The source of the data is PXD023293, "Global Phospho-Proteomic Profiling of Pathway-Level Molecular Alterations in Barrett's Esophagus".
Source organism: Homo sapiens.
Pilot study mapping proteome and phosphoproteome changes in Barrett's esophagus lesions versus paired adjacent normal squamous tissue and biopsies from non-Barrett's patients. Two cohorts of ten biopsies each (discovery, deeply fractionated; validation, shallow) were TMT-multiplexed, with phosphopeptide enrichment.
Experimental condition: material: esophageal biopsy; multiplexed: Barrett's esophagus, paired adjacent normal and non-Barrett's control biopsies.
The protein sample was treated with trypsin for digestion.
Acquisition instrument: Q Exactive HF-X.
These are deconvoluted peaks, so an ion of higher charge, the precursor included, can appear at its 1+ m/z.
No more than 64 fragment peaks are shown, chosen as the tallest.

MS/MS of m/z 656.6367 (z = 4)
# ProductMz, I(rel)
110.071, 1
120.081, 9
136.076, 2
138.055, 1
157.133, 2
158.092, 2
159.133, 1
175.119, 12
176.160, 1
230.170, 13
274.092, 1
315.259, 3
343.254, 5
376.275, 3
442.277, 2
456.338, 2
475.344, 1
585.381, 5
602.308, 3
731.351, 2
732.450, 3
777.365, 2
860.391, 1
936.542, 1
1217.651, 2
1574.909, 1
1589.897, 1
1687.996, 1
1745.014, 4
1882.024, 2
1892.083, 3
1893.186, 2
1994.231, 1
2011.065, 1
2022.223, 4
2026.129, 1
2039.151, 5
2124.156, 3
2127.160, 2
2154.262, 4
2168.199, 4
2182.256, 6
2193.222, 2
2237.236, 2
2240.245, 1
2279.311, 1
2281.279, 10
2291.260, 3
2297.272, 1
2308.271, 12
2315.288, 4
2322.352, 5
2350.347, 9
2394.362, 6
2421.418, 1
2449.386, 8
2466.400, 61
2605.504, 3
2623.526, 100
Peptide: [+229.1629]-ILEFFGLK[+229.1629]K[+229.1629]EEC[+57.0215]PAVR, 99%
Formula: C113[13C]12H202N25[15N]3O30S
Calculated mass: 2622.5176 Da
Explained intensity: 64%
Backbone bonds with an ion: 15 of 15
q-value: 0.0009
Residues whose order the peaks leave open: none
Fragment matches:
- 175.119: y1+
- 442.277: y4+
- 602.308: y5+
- 731.351: y6+
- 860.391: y7+
- 1217.651: y8+
- 1574.909: y9+
- 1687.996: y10+
- 1745.014: y11+
- 1892.083: y12+
- 2039.151: y13+
- 2168.199: y14+
- 2281.279: y15+
- 343.254: b1+
- 456.338: b2+
- 585.381: b3+
- 732.450: b4+
- 936.542: b6+
- 1893.186: b10+
- 2022.223: b11+
- 2182.256: b12+
- 2279.311: b13+
- 2350.347: b14+
- 158.092: y1-NH3+
- 315.259: a1+
- 1994.231: a11+
- 2154.262: a12+
- 2322.352: a14+
- 2623.526: precursor+
- 120.081: imm(F)
- 230.170: whole tag